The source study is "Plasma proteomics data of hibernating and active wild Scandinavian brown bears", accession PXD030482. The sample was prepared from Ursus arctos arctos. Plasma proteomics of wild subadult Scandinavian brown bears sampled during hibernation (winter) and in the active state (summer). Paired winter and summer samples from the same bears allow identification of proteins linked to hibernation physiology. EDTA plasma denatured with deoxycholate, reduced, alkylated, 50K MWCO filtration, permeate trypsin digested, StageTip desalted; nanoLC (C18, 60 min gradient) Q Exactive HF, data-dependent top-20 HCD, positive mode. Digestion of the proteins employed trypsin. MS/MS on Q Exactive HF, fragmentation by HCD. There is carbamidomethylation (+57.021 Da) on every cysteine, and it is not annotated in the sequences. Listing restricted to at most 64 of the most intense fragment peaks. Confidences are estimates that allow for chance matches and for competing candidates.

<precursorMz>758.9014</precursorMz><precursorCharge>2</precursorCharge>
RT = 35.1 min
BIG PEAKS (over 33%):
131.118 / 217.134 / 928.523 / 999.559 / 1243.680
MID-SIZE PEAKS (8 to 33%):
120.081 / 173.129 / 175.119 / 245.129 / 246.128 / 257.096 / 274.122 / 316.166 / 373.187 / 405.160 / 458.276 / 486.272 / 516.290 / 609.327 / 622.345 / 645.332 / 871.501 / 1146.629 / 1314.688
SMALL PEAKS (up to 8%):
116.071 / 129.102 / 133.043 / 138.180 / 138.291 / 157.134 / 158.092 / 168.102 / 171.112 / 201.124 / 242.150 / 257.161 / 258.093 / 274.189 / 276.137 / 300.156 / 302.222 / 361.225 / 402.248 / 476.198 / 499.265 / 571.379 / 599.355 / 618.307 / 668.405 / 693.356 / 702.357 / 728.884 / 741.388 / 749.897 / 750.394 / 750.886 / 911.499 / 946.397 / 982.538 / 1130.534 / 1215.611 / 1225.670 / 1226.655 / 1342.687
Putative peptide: ICPFAGILENGAVR (very high, 99%)
Modifications: only the fixed ones
Intensity explained: 82%
Order taken from the database: G11-A12
Peak annotations: 175.12 y1, 274.19 y2, 402.25 y4, 516.29 y5, 645.33 y6, 871.50 y8, 928.52 y9, 999.56 y10, 1146.63 y11, 1243.68 y12, 622.35 y12^2+, 702.36 y13^2+, 274.12 b2, 1342.69 b13, 158.09 y1-NH3, 257.16 y2-NH3, 499.27 y5-NH3, 911.50 y9-NH3, 982.54 y10-NH3, 1225.67 y12-H2O, 1226.66 y12-NH3, 693.36 y13-H2O^2+, 246.13 a2, 1314.69 a13, 749.90 prec-H2O^2+, 750.39 prec-NH3^2+, 171.11 int(GI), 217.13 int(PF-CO), 242.15 int(AGI), 245.13 int(PF), 258.09 int(CP), 276.14 int(FAG), 316.17 int(PFA), 373.19 int(PFAG), 405.16 int(CPF), 476.20 int(CPFA), 486.27 int(PFAGI), 599.36 int(PFAGIL), 120.08 imm(F), 133.04 imm(C(cam))